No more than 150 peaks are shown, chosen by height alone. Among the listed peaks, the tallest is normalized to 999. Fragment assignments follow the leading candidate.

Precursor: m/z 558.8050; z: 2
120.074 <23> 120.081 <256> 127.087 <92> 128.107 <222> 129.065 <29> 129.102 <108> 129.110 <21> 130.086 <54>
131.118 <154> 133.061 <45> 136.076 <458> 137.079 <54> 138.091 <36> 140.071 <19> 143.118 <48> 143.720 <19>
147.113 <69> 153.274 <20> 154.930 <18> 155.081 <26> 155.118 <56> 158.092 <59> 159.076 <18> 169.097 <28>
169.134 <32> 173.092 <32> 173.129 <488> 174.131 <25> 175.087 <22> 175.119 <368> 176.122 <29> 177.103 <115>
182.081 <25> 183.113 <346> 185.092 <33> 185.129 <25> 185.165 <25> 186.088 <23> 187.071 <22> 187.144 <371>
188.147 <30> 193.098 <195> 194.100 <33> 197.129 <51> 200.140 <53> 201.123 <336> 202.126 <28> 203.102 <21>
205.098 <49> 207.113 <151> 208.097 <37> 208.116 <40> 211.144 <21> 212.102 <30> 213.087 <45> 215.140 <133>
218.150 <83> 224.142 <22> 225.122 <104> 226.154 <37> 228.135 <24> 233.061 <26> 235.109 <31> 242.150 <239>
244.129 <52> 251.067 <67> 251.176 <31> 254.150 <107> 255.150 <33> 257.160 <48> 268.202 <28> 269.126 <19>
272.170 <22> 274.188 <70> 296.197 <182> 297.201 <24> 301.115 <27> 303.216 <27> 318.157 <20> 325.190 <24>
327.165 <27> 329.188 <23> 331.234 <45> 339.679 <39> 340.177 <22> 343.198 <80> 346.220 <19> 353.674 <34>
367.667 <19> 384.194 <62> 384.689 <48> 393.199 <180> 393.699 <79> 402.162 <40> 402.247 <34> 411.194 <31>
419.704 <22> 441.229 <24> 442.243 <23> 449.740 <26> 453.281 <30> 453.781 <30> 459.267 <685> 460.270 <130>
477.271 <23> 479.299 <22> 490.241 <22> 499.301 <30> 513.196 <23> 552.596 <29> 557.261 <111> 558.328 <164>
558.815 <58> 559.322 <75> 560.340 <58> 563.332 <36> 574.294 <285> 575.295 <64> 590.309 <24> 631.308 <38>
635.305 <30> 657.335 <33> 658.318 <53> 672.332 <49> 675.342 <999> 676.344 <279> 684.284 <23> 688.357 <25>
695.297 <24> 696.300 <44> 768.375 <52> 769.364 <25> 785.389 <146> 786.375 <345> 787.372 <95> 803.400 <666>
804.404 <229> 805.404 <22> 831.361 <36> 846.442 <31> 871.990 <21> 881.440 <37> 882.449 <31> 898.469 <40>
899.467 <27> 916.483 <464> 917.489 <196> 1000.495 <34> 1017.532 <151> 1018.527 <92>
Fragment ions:
- 175.12: y1 +R
- 274.19: y2 +V
- 402.25: y3 +Q
- 459.27: y4 +G
- 574.29: y5 +D
- 675.34: y6 +T
- 803.40: y7 +Q
- 916.48: y8 +L
- 1017.53: y9 +T
- 201.12: b2 +VT
- 158.09: y1-NH3
- 257.16: y2-NH3
- 442.24: y4-NH3
- 657.34: y6-H2O
- 658.32: y6-NH3
- 785.39: y7-H2O
- 786.38: y7-NH3
- 393.20: y7-H2O++
- 898.47: y8-H2O
- 449.74: y8-H2O++
- 183.11: b2-H2O
- 296.20: b3-H2O
- 173.13: a2
- 186.09: int. GQ
- 187.14: int. TL-CO
- 197.13: int. TL-H2O
- 200.14: int. QV-CO
- 215.14: int. TL
- 228.14: int. QV
- 242.15: int. LQ
- 301.12: int. DGQ
- 325.19: int. TLQ-H2O
- 343.20: int. TLQ
- 402.16: int. QTDG
- 174.13: a2 13C
- 176.12: y1 13C
- 188.15: int. TL-CO 13C
- 202.13: b2 13C
- 297.20: b3-H2O 13C
- 393.70: y7-H2O++ 13C
- 460.27: y4 13C
- 575.30: y5 13C
- 676.34: y6 13C
- 787.37: y7-NH3 13C
- 804.40: y7 13C
- 805.40: y7 13C2
- 899.47: y8-H2O 13C
- 917.49: y8 13C
- 1018.53: y9 13C
Putative peptide: VTLQTDGQVR, probability 99%
Modifications: none; Molecular formula: C46H81N15O17; Precursor mass error: +1.8 ppm; Bond coverage: 9 of 9; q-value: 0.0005; Protein match: Glutamate synthase [NADPH] large chain (GCM10007049_12520, A0A918PU68); Location: 1085-1094; Residues the ladder does not order: none

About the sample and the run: The proteins underwent trypsin digestion.